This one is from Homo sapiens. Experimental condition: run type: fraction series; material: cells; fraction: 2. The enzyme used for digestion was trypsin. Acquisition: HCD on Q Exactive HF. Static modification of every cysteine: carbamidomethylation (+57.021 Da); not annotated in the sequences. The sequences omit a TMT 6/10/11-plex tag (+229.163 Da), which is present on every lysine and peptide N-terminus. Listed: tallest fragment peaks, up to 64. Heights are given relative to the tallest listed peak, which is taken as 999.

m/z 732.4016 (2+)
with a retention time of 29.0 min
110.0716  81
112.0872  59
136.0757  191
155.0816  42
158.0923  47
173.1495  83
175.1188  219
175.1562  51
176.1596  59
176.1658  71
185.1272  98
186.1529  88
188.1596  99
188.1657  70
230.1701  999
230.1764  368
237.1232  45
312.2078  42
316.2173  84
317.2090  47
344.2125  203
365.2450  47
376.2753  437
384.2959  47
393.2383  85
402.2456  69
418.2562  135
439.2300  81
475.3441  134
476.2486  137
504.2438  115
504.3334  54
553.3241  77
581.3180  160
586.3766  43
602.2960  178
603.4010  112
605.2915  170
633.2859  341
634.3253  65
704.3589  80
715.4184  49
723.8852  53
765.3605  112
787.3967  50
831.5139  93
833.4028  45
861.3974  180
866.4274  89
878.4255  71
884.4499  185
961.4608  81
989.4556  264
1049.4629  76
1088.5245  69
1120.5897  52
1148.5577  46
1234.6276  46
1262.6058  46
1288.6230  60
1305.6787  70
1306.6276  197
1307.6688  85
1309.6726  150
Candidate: NCEVEQVK 99%
Elemental formula: C56[13C]8H108N14[15N]2O20S | Theoretical neutral mass: 1462.7856 Da | Share of listed intensity explained: 47% | Bonds covered: 6 of 7 | Organism: Homo sapiens | Precursor neutral mass: 1462.789 Da
Assignments: 376.2753 y1 | 475.3441 y2 | 603.4010 y3 | 831.5139 y5 | 1120.5897 y7 | 344.2125 b1 | 504.2438 b2 | 633.2859 b3 | 861.3974 b5 | 989.4556 b6 | 1088.5245 b7 | 586.3766 y3-NH3 | 715.4184 y4-NH3 | 316.2173 a1 | 476.2486 a2 | 605.2915 a3 | 833.4028 a5 | 961.4608 a6 | 723.8852 precursor-NH3²⁺ | 230.1701 cleaved tag